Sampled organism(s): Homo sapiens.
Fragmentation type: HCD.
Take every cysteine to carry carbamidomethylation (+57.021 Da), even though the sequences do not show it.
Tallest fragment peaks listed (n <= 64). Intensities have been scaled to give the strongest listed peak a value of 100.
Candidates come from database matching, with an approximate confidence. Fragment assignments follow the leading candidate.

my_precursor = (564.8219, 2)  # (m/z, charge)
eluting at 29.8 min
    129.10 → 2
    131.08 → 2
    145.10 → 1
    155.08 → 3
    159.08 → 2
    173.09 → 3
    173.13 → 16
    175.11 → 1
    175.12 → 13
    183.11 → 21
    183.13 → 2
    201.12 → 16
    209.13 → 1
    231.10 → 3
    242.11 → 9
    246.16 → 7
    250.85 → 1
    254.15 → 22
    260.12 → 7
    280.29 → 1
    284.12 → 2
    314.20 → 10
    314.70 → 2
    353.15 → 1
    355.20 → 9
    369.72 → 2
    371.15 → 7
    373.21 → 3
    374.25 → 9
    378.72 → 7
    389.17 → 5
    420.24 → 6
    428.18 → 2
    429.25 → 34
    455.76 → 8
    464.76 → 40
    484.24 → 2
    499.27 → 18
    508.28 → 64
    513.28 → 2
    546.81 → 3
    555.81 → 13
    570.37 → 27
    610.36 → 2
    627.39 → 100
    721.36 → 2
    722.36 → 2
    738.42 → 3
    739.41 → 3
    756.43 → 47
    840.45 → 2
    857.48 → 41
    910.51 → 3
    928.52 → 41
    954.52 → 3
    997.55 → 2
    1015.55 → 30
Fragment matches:
m/z 175.12: y1
m/z 246.16: y2
m/z 374.25: y3
m/z 570.37: y5
m/z 627.39: y6
m/z 314.20: y6++
m/z 756.43: y7
m/z 378.72: y7++
m/z 857.48: y8
m/z 429.25: y8++
m/z 928.52: y9
m/z 464.76: y9++
m/z 1015.55: y10
m/z 508.28: y10++
m/z 201.12: b2
m/z 373.21: b4
m/z 954.52: b10
m/z 610.36: y6-NH3
m/z 738.42: y7-H2O
m/z 739.41: y7-NH3
m/z 369.72: y7-H2O++
m/z 840.45: y8-NH3
m/z 420.24: y8-H2O++
m/z 910.51: y9-H2O
m/z 455.76: y9-H2O++
m/z 997.55: y10-H2O
m/z 499.27: y10-H2O++
m/z 183.11: b2-H2O
m/z 254.15: b3-H2O
m/z 355.20: b4-H2O
m/z 484.24: b5-H2O
m/z 173.13: a2
m/z 555.81: precursor-H2O++
m/z 131.08: internal SA-CO
m/z 145.10: internal AT-CO
m/z 155.08: internal GP
m/z 159.08: internal SA
m/z 173.09: internal AT
m/z 231.10: internal TE
m/z 242.11: internal SAT-H2O
m/z 260.12: internal SAT
m/z 284.12: internal EGP
m/z 389.17: internal SATE
Matches:
1. ISATEGPVKAR - 0.99
Intensity explained: 96%
Bond coverage: 9 of 10
Protein: MTOR-associated protein MEAK7 (MEAK7, Q6P9B6)
Residues: 114-124
Taxon: Homo sapiens
Measured neutral mass: 1127.629 Da